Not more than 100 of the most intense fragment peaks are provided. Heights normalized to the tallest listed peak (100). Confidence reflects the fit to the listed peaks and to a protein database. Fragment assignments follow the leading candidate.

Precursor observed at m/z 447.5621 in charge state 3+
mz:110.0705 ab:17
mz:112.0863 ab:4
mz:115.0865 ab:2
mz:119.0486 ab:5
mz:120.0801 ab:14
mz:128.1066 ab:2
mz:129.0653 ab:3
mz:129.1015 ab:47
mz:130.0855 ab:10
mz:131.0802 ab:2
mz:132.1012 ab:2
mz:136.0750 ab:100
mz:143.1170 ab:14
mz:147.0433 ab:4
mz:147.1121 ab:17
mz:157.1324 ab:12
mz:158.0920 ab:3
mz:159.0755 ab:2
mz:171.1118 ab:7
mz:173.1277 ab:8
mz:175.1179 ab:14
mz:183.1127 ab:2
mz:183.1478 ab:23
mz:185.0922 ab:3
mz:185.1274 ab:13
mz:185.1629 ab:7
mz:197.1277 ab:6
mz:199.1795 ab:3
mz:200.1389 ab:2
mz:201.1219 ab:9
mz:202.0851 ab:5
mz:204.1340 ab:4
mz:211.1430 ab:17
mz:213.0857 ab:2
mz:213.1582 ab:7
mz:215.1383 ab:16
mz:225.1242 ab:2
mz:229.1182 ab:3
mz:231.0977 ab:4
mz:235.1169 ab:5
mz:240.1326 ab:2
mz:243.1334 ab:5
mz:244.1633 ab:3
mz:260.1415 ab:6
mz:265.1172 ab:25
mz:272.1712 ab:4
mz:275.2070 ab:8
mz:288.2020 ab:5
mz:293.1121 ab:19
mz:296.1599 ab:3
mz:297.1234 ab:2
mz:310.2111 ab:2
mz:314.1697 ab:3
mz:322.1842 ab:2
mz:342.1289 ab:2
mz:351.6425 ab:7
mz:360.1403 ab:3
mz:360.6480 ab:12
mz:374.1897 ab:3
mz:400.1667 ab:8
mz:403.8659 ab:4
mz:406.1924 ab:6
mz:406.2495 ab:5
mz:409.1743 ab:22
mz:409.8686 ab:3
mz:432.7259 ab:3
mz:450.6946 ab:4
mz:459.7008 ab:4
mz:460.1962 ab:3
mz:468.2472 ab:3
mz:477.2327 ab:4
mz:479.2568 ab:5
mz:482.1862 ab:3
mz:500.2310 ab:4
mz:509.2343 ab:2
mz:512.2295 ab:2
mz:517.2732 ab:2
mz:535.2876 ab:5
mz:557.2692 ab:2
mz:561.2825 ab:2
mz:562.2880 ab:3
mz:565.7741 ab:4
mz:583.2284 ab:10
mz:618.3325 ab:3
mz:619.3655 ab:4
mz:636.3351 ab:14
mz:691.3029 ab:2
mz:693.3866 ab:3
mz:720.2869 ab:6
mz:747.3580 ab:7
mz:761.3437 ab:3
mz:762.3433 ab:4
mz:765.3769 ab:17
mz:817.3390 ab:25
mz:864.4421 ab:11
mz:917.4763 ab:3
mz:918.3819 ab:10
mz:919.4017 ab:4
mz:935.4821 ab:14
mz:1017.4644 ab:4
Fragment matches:
mz,ion
129.1015,y1-H2O
130.0855,y1-NH3
136.0750,immonium Y
147.1121,y1
265.1172,a2
275.2070,y2
293.1121,b2
296.1599,EIA-H2O internal
314.1697,EIA internal
342.1289,ETE-H2O internal
360.1403,ETE internal
374.1897,y6-H2O^2+
406.1924,b3
406.2495,y3
432.7259,y7^2+
468.2472,y8^2+
477.2327,b4
517.2732,y4-H2O
535.2876,y4
636.3351,y5
765.3769,y6
864.4421,y7
917.4763,y8-H2O
935.4821,y8
Peptide call: YEIAVETEMKK (0.99)
PTMs: none
Calculated mass: 1339.6694 Da
Explained intensity: 41%
Protein: Replication factor C subunit 1 (RFC1, P35251)
Residues: 489-499
Protein's organism: Homo sapiens

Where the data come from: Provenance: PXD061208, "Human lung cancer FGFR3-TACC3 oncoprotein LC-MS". Organism: Homo sapiens. Protein cleavage by trypsin. Precursors were fragmented using HCD; instrument: Orbitrap Exploris 480.